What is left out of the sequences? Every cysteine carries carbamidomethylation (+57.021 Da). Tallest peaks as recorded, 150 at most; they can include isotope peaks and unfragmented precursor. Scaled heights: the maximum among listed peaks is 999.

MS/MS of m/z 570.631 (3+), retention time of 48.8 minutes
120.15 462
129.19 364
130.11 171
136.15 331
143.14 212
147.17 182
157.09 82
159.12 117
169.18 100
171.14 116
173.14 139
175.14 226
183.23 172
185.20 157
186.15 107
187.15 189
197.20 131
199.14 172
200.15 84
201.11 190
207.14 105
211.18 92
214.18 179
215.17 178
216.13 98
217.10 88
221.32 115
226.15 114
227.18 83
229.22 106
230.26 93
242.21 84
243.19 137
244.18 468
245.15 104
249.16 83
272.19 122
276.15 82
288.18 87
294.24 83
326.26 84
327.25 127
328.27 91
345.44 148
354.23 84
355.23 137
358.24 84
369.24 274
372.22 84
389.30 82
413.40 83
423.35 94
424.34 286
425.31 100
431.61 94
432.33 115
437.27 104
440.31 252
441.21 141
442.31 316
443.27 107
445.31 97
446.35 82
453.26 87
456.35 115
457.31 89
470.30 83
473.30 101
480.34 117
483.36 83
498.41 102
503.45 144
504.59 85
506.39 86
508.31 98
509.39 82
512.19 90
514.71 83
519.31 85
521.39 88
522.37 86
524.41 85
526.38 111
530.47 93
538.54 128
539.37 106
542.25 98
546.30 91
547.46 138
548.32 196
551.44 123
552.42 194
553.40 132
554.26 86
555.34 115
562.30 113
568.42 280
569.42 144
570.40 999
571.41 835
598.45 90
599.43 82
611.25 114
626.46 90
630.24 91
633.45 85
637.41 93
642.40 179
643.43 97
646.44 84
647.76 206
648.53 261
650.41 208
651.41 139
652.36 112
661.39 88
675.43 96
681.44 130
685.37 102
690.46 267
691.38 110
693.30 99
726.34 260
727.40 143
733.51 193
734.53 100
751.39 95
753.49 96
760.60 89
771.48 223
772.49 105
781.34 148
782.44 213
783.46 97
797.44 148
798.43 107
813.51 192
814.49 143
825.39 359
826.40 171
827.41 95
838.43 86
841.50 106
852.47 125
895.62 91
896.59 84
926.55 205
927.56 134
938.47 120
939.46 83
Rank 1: NEGNAESILTLQAPPR 99%
Calculated monoisotopic mass: 1708.8744 Da; Share of listed intensity explained: 13%; Protein: Uncharacterized protein (A0A913Y4T4); Protein's organism: Exaiptasia diaphana; Order not fixed by the main ion series: N1-E2, G3-N4, A5-E6, S7-I8
Peak labels: 157.09 [y1-18], 175.14 [y1], 226.15 [b2-18], 244.18 [b2], 272.19 [y2], 369.24 [y3], 440.31 [y4], 548.32 [y10^2], 568.42 [y5], 648.53 [y12^2], 681.44 [y6], 782.44 [y7], 783.46 [y7 iso1], 895.62 [y8]

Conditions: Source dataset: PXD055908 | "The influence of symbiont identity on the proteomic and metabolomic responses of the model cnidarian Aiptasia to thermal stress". The sample was obtained from Exaiptasia diaphana. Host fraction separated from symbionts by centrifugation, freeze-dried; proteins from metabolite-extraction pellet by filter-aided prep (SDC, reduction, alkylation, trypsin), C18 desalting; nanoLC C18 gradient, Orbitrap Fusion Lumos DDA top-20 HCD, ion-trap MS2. Sample details: material: host tissue fraction (symbionts removed). Proteins were subjected to digestion with trypsin. Spectra were recorded on Orbitrap Fusion Lumos using HCD fragmentation. Fragment m/z values are accurate only to about 0.5.